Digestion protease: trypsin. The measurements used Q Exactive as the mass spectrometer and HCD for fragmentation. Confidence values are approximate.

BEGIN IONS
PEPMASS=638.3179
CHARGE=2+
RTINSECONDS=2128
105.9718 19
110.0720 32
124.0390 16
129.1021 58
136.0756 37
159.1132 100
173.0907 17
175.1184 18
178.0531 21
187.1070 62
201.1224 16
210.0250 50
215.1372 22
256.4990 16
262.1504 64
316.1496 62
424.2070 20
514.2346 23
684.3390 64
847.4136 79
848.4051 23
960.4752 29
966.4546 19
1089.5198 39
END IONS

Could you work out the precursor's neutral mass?
1274.621 Da, found by subtracting 1.00728 from the m/z and multiplying the difference by 2.

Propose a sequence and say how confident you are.
SVEIYGIHDSR
Probability correct: 0.99

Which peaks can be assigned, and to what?
y1 175.1184, y2 262.1504, y4 514.2346, y6 684.3390, y7++ 424.2070, y9 1089.5198, b2 187.1070, b3 316.1496, a2 159.1132, H immonium 110.0720, Y immonium 136.0756

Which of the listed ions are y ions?
y1, y2, y4, y6, y7 and y9.